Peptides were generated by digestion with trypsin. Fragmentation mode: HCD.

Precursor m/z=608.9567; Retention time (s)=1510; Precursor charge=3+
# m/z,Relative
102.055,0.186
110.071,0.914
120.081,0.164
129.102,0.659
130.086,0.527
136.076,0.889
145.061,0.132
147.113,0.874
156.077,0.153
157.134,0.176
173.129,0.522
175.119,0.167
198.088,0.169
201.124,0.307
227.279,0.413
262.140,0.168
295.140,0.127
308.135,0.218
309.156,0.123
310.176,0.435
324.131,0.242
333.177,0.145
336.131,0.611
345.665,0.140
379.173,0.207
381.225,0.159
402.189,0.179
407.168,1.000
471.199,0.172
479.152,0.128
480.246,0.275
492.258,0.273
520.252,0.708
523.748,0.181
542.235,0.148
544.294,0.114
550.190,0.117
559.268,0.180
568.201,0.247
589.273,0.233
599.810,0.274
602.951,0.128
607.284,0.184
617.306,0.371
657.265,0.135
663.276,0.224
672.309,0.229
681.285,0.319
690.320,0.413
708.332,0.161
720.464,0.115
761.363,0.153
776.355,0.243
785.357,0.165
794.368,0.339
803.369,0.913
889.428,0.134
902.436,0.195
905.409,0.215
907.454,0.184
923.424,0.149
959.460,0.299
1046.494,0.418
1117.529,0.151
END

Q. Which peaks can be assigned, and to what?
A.
* 147.113 = y1 +K
* 262.140 = y2 +D
* 333.177 = y3 +A
* 480.246 = y4 +F
* 617.306 = y5 +H
* 309.156 = y5(2+)
* 803.369 = y7 +GE
* 402.189 = y7(2+)
* 902.436 = y8 +V
* 959.460 = y9 +G
* 1046.494 = y10 +S
* 523.748 = y10(2+)
* 1117.529 = y11 +A
* 559.268 = y11(2+)
* 336.131 = b3 +[-17.0265]-QSH
* 407.168 = b4 +A
* 520.252 = b5 +I
* 607.284 = b6 +S
* 708.332 = b7 +T
* 923.424 = b10 +ASG
* 129.102 = y1-H2O
* 130.086 = y1-NH3
* 785.357 = y7-H2O
* 589.273 = b6-H2O
* 295.140 = b6-H2O(2+)
* 690.320 = b7-H2O
* 345.665 = b7-H2O(2+)
* 761.363 = b8-H2O
* 905.409 = b10-H2O
* 308.135 = a3
* 379.173 = a4
* 492.258 = a5
* 602.951 = precursor-H2O(3+)
* 145.061 = internal SG
* 173.129 = internal IS-CO
* 201.124 = internal IS
* 324.131 = internal GEH
* 471.199 = internal GEHF
* 102.055 = immonium E
* 110.071 = immonium H
* 120.081 = immonium F

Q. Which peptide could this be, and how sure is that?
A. [-17.0265]-QSHAISTASGVGEHFADK
Confidence: very high, 99%
Close rivals: none close
Likely co-fragmented peptide: EDDHAILIYK, charge 2, m/z 608.82; its peaks: y2 310.176, b5 568.201, b6 681.285, y6 720.464, b7 794.368, b8 907.454